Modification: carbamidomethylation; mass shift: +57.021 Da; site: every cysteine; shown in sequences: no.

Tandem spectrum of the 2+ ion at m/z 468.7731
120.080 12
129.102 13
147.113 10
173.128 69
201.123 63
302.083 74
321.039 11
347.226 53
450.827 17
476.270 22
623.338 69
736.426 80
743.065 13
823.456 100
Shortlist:
1. LSLFELSK [99%]
PTMs: none; Molecular formula: C44H73N9O13; Precursor mass error: -1.2 ppm; Share of listed intensity explained: 81%; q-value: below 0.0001; Protein's organism: Liquorilactobacillus hordei; Neutral mass: 935.532 Da; Order not fixed by the main ion series: L6-S7
What each peak is: imm. F at 120.080; y1-H2O at 129.102; y1 at 147.113; a2 at 173.128; b2 at 201.123; y3 at 347.226; y4 at 476.270; y5 at 623.338; y6 at 736.426; y7 at 823.456

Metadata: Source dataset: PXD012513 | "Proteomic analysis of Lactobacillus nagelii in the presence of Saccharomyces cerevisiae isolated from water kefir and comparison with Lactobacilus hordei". The proteins underwent trypsin digestion. Fragmentation was carried out by HCD, with Q Exactive HF as the instrument.